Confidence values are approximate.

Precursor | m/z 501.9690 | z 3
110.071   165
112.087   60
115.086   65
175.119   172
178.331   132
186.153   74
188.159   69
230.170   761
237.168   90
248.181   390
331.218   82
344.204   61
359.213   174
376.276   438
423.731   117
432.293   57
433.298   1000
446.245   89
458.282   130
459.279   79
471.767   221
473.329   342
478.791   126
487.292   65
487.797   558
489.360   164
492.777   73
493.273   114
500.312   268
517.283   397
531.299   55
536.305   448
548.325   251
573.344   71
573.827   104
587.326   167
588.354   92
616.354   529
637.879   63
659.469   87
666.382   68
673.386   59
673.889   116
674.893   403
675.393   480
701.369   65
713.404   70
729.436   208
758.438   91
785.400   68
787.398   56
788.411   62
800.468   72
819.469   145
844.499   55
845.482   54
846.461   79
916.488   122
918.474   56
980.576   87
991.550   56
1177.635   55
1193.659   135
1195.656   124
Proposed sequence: [+229.1629]-ESAVIARDGK[+229.1629] (firm, 99%)
Modifications: a TMT 6/10/11-plex tag on the N-terminus and a TMT 6/10/11-plex tag on K10; Chemical formula: C59[13C]8H116N16[15N]2O20; Bonds covered: 9 of 9; Taxon: Homo sapiens
Fragment matches:
110.071   165 "?"
112.087   60 "immonium R-NH3"
115.086   65 "?"
175.119   172 "?"
178.331   132 "?"
186.153   74 "?"
188.159   69 "?"
230.170   761 "whole tag"
237.168   90 "?"
248.181   390 "?"
331.218   82 "a1+"
344.204   61 "y4-NH3++"
359.213   174 "b1+"
376.276   438 "y1+"
423.731   117 "?"
432.293   57 "?"
433.298   1000 "y2+"
446.245   89 "b2+"
458.282   130 "?"
459.279   79 "?"
471.767   221 "?"
473.329   342 "?"
478.791   126 "b7++"
487.292   65 "?"
487.797   558 "?"
489.360   164 "?"
492.777   73 "?"
493.273   114 "?"
500.312   268 "?"
517.283   397 "b3+"
531.299   55 "y3-NH3+"
536.305   448 "b8++"
548.325   251 "y3+"
573.344   71 "y9++"
573.827   104 "?"
587.326   167 "?"
588.354   92 "a4+"
616.354   529 "b4+"
637.879   63 "?"
659.469   87 "?"
666.382   68 "?"
673.386   59 "?"
673.889   116 "?"
674.893   403 "?"
675.393   480 "?"
701.369   65 "?"
713.404   70 "?"
729.436   208 "b5+"
758.438   91 "y5-NH3+"
785.400   68 "?"
787.398   56 "?"
788.411   62 "?"
800.468   72 "b6+"
819.469   145 "?"
844.499   55 "?"
845.482   54 "?"
846.461   79 "?"
916.488   122 "?"
918.474   56 "?"
980.576   87 "?"
991.550   56 "?"
1177.635   55 "?"
1193.659   135 "?"
1195.656   124 "?"

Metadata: Sample from Homo sapiens. Sample details: material: lower extremity artery. The digestion used trypsin. Fragmentation was carried out by HCD, with TripleTOF 5600 as the instrument.